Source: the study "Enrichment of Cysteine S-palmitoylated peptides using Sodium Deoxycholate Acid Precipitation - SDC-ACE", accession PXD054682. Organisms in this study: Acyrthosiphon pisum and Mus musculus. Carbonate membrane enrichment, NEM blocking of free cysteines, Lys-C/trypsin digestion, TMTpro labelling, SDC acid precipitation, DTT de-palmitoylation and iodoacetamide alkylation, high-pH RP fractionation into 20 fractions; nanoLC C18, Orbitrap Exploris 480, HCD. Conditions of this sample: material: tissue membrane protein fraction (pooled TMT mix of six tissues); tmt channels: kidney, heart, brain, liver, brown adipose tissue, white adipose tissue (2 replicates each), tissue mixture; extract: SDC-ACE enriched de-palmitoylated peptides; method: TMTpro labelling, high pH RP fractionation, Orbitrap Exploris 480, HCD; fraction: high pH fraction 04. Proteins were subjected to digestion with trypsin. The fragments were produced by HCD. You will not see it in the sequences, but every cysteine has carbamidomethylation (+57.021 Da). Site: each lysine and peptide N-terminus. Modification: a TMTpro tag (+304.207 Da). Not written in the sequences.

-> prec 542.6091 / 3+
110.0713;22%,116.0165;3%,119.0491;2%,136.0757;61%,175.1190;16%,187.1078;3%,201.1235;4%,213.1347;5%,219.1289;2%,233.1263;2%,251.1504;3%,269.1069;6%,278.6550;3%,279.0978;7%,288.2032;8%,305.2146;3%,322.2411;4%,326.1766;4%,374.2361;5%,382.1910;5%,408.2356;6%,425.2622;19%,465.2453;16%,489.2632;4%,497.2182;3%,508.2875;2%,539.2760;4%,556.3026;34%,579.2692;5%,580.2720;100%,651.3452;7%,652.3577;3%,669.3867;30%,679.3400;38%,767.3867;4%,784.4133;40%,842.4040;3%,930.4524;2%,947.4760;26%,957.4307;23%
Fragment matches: 175.1190: y1; 288.2032: y2; 425.2622: y3; 213.1347: y3++; 556.3026: y4; 278.6550: y4++; 669.3867: y5; 784.4133: y6; 947.4760: y7; 465.2453: b1; 580.2720: b2; 679.3400: b3; 842.4040: b4; 957.4307: b5; 408.2356: y3-NH3; 539.2760: y4-NH3; 652.3577: y5-NH3; 767.3867: y6-NH3; 930.4524: y7-NH3; 651.3452: a3; 251.1504: int. HL; 269.1069: int. MH; 279.0978: int. YD; 382.1910: int. IMH; 497.2182: int. DIMH; 110.0713: imm(H); 136.0757: imm(Y); 305.2146: cleaved tag
Sequence: CDVYDIMHLR (prob. 99%)
Chemical formula: C64[13C]7H113N17[15N]2O20S2 | Intensity explained: 92% | Backbone bonds with an ion: 9 of 9 | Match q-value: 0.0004 | Residues the ladder does not order: none